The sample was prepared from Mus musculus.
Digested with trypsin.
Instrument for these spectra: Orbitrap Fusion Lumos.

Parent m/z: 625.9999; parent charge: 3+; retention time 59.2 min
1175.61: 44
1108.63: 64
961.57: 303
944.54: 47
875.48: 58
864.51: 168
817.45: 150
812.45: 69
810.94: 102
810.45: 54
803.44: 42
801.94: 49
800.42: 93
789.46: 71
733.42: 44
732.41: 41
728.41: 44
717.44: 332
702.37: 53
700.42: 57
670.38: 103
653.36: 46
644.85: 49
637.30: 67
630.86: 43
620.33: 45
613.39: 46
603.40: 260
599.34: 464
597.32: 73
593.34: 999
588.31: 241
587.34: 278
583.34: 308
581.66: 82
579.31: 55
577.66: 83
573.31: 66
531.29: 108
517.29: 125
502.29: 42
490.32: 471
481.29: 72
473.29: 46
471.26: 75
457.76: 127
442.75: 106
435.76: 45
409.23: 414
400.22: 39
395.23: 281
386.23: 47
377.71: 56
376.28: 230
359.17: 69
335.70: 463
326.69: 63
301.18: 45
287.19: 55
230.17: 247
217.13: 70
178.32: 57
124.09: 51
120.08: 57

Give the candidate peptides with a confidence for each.
[TMT6plex]-RQSS[Phospho]FPFNLNK[TMT6plex]
Est. probability: 95%

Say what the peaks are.
* 593.34 = precursor-H3PO4 3+
* 490.32 = y2
* 335.70 = b4-H3PO4 2+
* 409.23 = b5-H3PO4 2+
* 717.44 = y4
* 961.57 = y6
* 603.40 = y3
* 230.17 = whole tag
* 588.31 = b8-H3PO4 2+
* 376.28 = y1
* 864.51 = y5
* 817.45 = b5-H3PO4
* 457.76 = b6-H3PO4 2+
* 531.29 = b7-H3PO4 2+
* 670.38 = b4-H3PO4
* 481.29 = y6 2+
* 359.17 = internal PFN
* 637.30 = b8 2+
* 1108.63 = y7
* 120.08 = imm(F)
* 700.42 = y4-NH3
* 644.85 = b9-H3PO4 2+
* 944.54 = y6-NH3
* 473.29 = y2-NH3
* 301.18 = b3 2+
* 620.33 = precursor-NH3 3+
* 1175.61 = b8-H3PO4

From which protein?
Serine/threonine-protein phosphatase 2A 56 kDa regulatory subunit (Ppp2r5d, Q7TNL5), residues 79 to 89.

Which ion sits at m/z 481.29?
The ion observed at m/z 481.29 is y6 2+. It represents the last 6 residues (PFNLNK), charge 2+.

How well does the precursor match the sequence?
The calculated m/z comes out at 626.0009, for an error of -1.7 ppm.